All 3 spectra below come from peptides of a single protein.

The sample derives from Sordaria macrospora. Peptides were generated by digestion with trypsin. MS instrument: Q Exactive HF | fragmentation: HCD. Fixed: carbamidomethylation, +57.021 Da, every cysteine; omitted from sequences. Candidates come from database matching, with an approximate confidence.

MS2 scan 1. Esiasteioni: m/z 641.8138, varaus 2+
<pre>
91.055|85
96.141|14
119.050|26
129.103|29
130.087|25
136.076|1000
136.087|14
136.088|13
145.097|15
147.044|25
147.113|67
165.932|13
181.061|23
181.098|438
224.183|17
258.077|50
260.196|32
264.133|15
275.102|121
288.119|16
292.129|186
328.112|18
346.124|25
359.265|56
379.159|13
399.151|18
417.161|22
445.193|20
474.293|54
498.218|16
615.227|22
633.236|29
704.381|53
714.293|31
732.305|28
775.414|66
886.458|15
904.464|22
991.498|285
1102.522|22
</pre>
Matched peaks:
ion	m/z
imm(Y)	136.076
y9	991.498
b2	292.129
b2-NH3	275.102
y1	147.113
y7	775.414
y3	359.265
y4	474.293
y6	704.381
y2	260.196
y1-H2O	129.103
y1-NH3	130.087
internal-TED	346.124
y8	904.464
internal-ATED	417.161
y10-NH3	1102.522
internal-TEDV	445.193
internal-TED-H2O	328.112
internal-SEA	288.119
y8-H2O	886.458
a2	264.133
b3	379.159
Leading candidate: YQSEATEDVIK
Chance of being right: 99%

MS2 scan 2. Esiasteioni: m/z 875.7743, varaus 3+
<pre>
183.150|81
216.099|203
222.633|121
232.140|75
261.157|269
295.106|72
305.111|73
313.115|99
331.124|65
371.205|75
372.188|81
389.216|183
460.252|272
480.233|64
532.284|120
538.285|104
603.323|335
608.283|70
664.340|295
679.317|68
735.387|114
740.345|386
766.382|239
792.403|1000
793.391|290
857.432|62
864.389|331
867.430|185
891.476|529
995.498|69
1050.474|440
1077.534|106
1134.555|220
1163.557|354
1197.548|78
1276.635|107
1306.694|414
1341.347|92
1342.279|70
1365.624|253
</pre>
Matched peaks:
ion	m/z
y9	792.403
y10	891.476
b9	1050.474
b10	1163.557
b8	864.389
y7	664.340
y5	460.252
y3	261.157
b14-NH3 2+	766.382
y12	1134.555
internal-NT	216.099
y4	389.216
y8	735.387
b11	1276.635
y11	1077.534
y4-NH3	372.188
y4-H2O	371.205
b5	608.283
b6	679.317
Leading candidate: IENHNANAWLLNTGWVGAGFAQGGK
Chance of being right: 99%

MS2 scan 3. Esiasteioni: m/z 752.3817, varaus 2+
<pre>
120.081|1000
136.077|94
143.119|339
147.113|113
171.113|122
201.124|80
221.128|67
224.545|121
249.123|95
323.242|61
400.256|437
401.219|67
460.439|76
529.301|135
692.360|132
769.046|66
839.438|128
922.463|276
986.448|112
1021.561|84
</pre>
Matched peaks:
ion	m/z
imm(F)	120.081
y4	400.256
a2	143.119
y8-CH4SO	922.463
y5	529.301
y6	692.360
y7	839.438
b2	171.113
y1	147.113
internal-FT	249.123
imm(Y)	136.077
internal-TV	201.124
b4-H2O	401.219
internal-FT-CO	221.128
Leading candidate: GIFTVM(+15.99)FYEGPVK
Chance of being right: 99%

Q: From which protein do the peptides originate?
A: Phosphoenolpyruvate carboxykinase (ATP) (SMACR_00695, A0A8S8ZZC0).

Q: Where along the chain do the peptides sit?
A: GIFTVMFYEGPVK (251-263), IENHNANAWLLNTGWVGAGFAQGGK (468-492), YQSEATEDVIK (569-579).

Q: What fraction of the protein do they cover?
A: The protein has 584 residues and they cover 49 of them (8%).